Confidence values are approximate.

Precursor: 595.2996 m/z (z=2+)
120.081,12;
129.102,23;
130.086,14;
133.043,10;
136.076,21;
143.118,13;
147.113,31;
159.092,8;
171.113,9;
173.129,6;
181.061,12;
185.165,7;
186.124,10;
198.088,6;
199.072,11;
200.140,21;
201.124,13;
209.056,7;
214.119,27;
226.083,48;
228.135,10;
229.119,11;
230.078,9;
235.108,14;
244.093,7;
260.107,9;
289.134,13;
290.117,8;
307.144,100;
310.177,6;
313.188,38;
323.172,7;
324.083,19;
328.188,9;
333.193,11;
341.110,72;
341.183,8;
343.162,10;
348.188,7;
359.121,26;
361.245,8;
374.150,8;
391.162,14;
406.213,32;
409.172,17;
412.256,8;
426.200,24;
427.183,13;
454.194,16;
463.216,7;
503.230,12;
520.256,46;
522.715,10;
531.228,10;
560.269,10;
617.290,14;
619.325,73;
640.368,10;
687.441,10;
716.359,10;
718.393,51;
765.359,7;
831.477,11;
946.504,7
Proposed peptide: ENDLVVNVC[Carbamidomethyl]K - high, 99%
Calculated mass: 1188.5809 Da
Precursor mass error: +3.2 ppm
Bonds covered: 8 of 9
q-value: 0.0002
From protein: Large ribosomal subunit assembly factor BipA (typA, D5RAP1)
Location: 529-538
Organism: Fusobacterium nucleatum
Observed mass: 1188.585 Da
Assignments: y1-H2O (129.102), y1-NH3 (130.086), imm C(cam) (133.043), y1 (147.113), internal-VN-CO (186.124), internal-DL-CO (201.124), internal-VN (214.119), b2-H2O (226.083), internal-DL (229.119), internal-ND (230.078), b2 (244.093), internal-VC[Carbamidomethyl] (260.107), y2-H2O (289.134), y2-NH3 (290.117), y2 (307.144), internal-VVN (313.188), internal-DLV (328.188), b3-H2O (341.110), internal-NDL (343.162), b3 (359.121), internal-NVC[Carbamidomethyl] (374.150), y3 (406.213), internal-VVNV (412.256), b4-H2O (454.194), y4-NH3 (503.230), y4 (520.256), y5 (619.325), y6 (718.393), y7 (831.477), y8 (946.504)

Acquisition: The biological source of the sample is Fusobacterium nucleatum subsp. nucleatum ATCC 23726. Proteolysis was carried out with trypsin. MS/MS on Orbitrap Fusion, fragmentation by HCD.